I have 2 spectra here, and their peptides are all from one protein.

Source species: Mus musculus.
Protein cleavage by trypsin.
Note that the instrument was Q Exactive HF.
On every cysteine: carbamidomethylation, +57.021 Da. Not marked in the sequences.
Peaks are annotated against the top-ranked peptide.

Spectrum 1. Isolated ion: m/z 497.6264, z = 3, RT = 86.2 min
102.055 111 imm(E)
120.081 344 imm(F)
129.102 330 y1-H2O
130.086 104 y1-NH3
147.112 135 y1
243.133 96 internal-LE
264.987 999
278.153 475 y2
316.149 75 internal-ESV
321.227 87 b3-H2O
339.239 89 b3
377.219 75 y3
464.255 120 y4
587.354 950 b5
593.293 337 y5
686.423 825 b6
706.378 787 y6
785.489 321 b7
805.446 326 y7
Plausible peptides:
1. KPITFVVLESVMK | 99%

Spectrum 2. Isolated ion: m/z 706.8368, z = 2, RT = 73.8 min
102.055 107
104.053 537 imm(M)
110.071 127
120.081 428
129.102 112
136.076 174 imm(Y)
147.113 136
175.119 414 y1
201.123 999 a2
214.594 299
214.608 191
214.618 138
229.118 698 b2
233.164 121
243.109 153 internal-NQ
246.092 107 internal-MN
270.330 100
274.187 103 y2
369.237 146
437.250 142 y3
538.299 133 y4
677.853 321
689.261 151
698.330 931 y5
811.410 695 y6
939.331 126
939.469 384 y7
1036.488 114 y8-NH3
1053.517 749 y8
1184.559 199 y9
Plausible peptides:
1. DLMNQLCTYVR | 99%

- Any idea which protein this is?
  RNA N(6)-adenosine-methyltransferase METTL16 (Mettl16, Q9CQG2).

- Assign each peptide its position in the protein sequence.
  KPITFVVLESVMK (310-322), DLMNQLCTYVR (534-544).

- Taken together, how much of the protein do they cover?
  24 of its 553 residues (4%).